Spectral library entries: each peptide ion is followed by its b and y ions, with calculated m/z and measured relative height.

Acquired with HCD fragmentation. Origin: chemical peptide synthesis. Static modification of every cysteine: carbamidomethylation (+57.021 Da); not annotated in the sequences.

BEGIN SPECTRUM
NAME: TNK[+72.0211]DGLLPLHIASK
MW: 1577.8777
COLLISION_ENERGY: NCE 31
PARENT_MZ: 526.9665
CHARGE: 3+
Product m/z,Int.,Annotation
147.113,43,y1+
216.098,25,b2+
234.145,11,y2+
278.166,7,y5++
305.182,25,y3+
334.708,4,y6++
383.235,67,y7++
416.214,19,b3+
418.266,17,y4+
439.777,24,y8++
524.829,8,y10++
555.325,43,y5+
588.262,13,b5+
701.346,28,b6+
739.422,6,y13++
765.462,100,y7+
814.430,6,b7+
878.546,15,y8+
1163.678,2,y11+
END SPECTRUM

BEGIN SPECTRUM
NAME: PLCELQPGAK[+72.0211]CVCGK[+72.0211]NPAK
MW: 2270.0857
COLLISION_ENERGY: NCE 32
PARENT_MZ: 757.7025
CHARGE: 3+
Product m/z,Int.,Annotation
147.113,22,y1+
211.144,14,b2+
218.150,15,y2+
315.203,45,y3+
343.695,2,y6++
371.175,2,b3+
423.711,100,y7++
429.246,34,y4+
553.260,9,y9++
629.362,11,y5+
686.383,39,y6+
895.434,4,b8+
945.482,1,y8+
966.471,5,b9+
1027.479,5,b17++
1105.513,2,y9+
END SPECTRUM

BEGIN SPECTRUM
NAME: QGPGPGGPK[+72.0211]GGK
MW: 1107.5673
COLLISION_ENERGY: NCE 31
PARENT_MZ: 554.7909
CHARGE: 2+
Product m/z,Int.,Annotation
147.113,19,y1+
186.087,18,b2+
204.134,15,y2+
261.156,59,y3+
283.140,6,b3+
336.687,1,y7++
340.162,5,b4+
385.214,80,y8++
413.725,11,y9++
437.214,2,b5+
461.272,5,y4+
462.251,100,y10++
490.762,16,y11++
494.236,1,b6+
551.257,1,b7+
558.325,20,y5+
615.346,26,y6+
672.367,24,y7+
769.420,64,y8+
826.442,35,y9+
848.426,2,b9+
923.495,32,y10+
962.469,2,b11+
980.516,6,y11+
END SPECTRUM

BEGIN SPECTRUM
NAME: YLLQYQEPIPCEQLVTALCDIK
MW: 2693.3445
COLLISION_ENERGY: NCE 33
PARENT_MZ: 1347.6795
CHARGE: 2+
Product m/z,Int.,Annotation
147.113,33,y1+
260.197,18,y2+
277.155,100,b2+
390.239,30,b3+
518.297,29,b4+
535.254,47,y4+
648.339,37,y5+
681.361,24,b5+
719.376,51,y6+
820.423,79,y7+
919.492,34,y8+
938.462,18,b7+
1032.576,21,y9+
1546.760,96,y13+
1659.844,13,y14+
1756.897,24,y15+
END SPECTRUM

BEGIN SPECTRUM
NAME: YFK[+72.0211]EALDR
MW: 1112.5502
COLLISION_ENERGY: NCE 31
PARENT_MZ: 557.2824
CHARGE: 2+
Product m/z,Int.,Annotation
175.119,71,y1+
290.146,8,y2+
311.139,13,b2+
402.217,14,y6++
403.230,15,y3+
474.267,30,y4+
475.751,12,y7++
511.255,16,b3+
603.310,73,y5+
640.298,5,b4+
711.335,3,b5+
803.426,100,y6+
950.494,18,y7+
END SPECTRUM

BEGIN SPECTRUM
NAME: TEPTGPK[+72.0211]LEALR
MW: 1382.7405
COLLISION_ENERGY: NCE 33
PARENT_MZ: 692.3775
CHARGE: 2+
Product m/z,Int.,Annotation
175.119,10,y1+
231.098,19,b2+
288.203,2,y2+
328.150,1,b3+
359.240,11,y3+
401.245,1,y6++
429.198,1,b4+
449.771,35,y7++
478.282,30,y8++
486.219,1,b5+
488.283,16,y4+
528.806,19,y9++
577.332,100,y10++
601.367,21,y5+
801.483,8,y6+
898.536,38,y7+
955.557,86,y8+
1056.605,40,y9+
1153.658,70,y10+
END SPECTRUM

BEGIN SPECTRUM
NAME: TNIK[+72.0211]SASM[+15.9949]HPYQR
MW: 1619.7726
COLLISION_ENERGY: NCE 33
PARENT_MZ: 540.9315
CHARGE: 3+
Product m/z,Int.,Annotation
175.119,26,y1+
216.098,80,b2+
282.150,4,y4++
303.178,5,y2+
329.182,11,b3+
350.680,6,y5++
424.198,4,y6++
466.241,9,y3+
467.714,13,y7++
503.232,8,y8++
546.748,58,y9++
563.294,100,y4+
646.806,47,y10++
700.353,26,y5+
703.348,15,y11++
760.370,4,y12++
847.388,5,y6+
934.420,8,y7+
1005.457,9,y8+
1092.489,22,y9+
END SPECTRUM

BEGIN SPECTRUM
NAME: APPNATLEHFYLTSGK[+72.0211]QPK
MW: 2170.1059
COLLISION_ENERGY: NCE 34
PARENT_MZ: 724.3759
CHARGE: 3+
Product m/z,Int.,Annotation
147.113,20,y1+
169.097,67,b2+
244.166,89,y2+
266.150,4,b3+
372.224,11,y3+
380.193,11,b4+
451.230,3,b5+
465.766,2,y8++
466.235,6,b9++
539.769,4,b10++
552.278,3,b6+
572.340,5,y4+
629.362,20,y5+
689.362,12,y11++
716.394,38,y6+
794.404,4,b8+
810.425,3,y13++
817.441,73,y7+
860.949,10,y14++
896.467,13,y15++
930.525,58,y8+
953.489,17,y16++
1002.015,100,y17++
1050.542,6,y18++
1078.532,2,b10+
1093.589,75,y9+
1240.657,40,y10+
1377.716,34,y11+
1506.759,17,y12+
1619.843,7,y13+
1720.891,3,y14+
END SPECTRUM

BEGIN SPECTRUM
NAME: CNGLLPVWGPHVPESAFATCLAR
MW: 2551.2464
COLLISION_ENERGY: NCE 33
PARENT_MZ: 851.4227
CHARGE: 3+
Product m/z,Int.,Annotation
175.119,6,y1+
246.156,1,y2+
275.081,12,b2+
332.102,37,b3+
359.240,1,y3+
445.186,12,b4+
519.271,2,y4+
558.270,3,b5+
611.798,2,y11++
620.318,1,y5+
691.356,3,y6+
778.388,6,y14++
778.888,4,b14++
806.899,6,y15++
838.424,5,y7+
899.938,14,y16++
909.461,2,y8+
949.473,3,y17++
996.493,6,y9+
997.492,2,b9+
997.999,49,y18++
1054.541,15,y19++
1111.083,2,y20++
1125.536,3,y10+
1139.594,4,y21++
1196.615,1,y22++
1222.589,100,y11+
1321.657,10,y12+
1458.716,3,y13+
1555.769,6,y14+
1556.768,4,b14+
1612.790,8,y15+
1798.869,2,y16+
END SPECTRUM

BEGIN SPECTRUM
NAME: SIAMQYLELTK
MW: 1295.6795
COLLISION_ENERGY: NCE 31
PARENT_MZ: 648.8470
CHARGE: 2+
Product m/z,Int.,Annotation
147.113,62,y1+
201.123,100,b2+
248.160,18,y2+
272.160,55,b3+
361.245,19,y3+
403.201,3,b4+
490.287,7,y4+
548.789,2,y9++
603.371,13,y5+
766.435,29,y6+
807.407,11,b7+
894.493,20,y7+
1025.534,29,y8+
1049.534,1,b9+
1096.571,59,y9+
END SPECTRUM

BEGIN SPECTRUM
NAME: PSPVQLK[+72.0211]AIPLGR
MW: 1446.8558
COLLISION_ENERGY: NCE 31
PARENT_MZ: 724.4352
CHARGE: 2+
Product m/z,Int.,Annotation
175.119,18,y1+
185.092,26,b2+
232.140,8,y2+
282.145,6,b3+
345.224,3,y3+
381.213,15,b4+
413.761,1,y7++
442.277,100,y4+
470.303,2,y8++
509.272,11,b5+
534.332,6,y9++
555.361,25,y5+
583.866,3,y10++
622.356,11,b6+
626.398,50,y6+
632.393,48,y11++
675.909,8,y12++
826.515,47,y7+
893.509,7,b8+
939.599,47,y8+
1006.593,6,b9+
1067.657,43,y9+
1166.726,9,y10+
1263.778,20,y11+
1350.810,3,y12+
END SPECTRUM